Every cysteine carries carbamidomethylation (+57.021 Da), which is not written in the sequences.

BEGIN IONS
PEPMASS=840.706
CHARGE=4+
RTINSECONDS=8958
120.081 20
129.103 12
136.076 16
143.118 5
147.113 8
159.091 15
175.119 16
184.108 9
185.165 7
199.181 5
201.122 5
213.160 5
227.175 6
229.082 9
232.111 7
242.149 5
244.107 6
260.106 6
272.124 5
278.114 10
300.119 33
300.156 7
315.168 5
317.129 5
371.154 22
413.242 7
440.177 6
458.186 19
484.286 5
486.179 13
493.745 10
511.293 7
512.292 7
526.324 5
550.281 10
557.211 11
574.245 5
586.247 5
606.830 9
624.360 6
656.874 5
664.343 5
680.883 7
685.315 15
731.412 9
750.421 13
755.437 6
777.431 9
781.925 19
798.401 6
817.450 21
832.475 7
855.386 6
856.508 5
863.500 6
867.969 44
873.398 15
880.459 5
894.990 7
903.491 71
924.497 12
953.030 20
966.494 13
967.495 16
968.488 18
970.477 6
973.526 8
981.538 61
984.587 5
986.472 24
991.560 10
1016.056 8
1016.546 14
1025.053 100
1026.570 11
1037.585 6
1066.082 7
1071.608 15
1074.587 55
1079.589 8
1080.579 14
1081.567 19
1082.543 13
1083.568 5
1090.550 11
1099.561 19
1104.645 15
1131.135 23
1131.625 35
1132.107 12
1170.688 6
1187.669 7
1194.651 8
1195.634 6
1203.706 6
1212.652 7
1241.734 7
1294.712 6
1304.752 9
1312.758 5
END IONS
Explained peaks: 175.119 [y_1+ +R] | 511.293 [y_5+] | 680.883 [y_12++] | 731.412 [y_13++ +T] | 781.925 [y_14++ +T] | 817.450 [y_15++ +A] | 867.969 [y_16++ +T] | 903.491 [y_17++ +A] | 953.030 [y_18++ +V] | 981.538 [y_19++ +G] | 1025.053 [y_20++ +S] | 1074.587 [y_21++ +V] | 1131.135 [y_22++ +L] | 1187.669 [y_23++ +L] | 260.106 [b_2+ +QM] | 317.129 [b_3+ +G] | 574.245 [b_5+ +WA] | 873.398 [b_8+ +LAD] | 986.472 [b_9+ +L] | 1099.561 [b_10+ +L] | 1212.652 [b_11+ +L] | 973.526 [y_9-NH3+] | 894.990 [y_17-NH3++] | 1016.056 [y_20-H2O++] | 1016.546 [y_20-NH3++] | 1066.082 [y_21-NH3++] | 486.179 [b_4-NH3+] | 557.211 [b_5-NH3+] | 855.386 [b_8-H2O+] | 1082.543 [b_10-NH3+] | 1195.634 [b_11-NH3+] | 232.111 [a_2+] | 185.165 [internal-LV-CO] | 199.181 [internal-LL-CO] | 213.160 [internal-LV] | 227.175 [internal-LL] | 244.107 [internal-GW] | 300.156 [internal-LAD] | 315.168 [internal-SGVA] | 413.242 [internal-LADL] | 159.091 [Imm-W]
Possible sequences:
1. QMGWALADLLLVSGVATATTLAWHRVSPPAAR | confident, 99%
Modified residues: none | Monoisotopic mass: 3358.7972 Da | Bond coverage: 18 of 31 | Protein: Translocator protein (Tspo, P50637) | Measured neutral mass: 3358.795 Da | Stretches of unproven order: Q1-M2, W4-A5, L6-D8, L21-S27, P28-A31

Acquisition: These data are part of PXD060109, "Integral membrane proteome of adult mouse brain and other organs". The sample analysed here came from Mus musculus. The sample: genotype: wild type; material: kidney; extract: integral membrane fraction (carbonate-extracted); time: adult. enzyme=trypsin.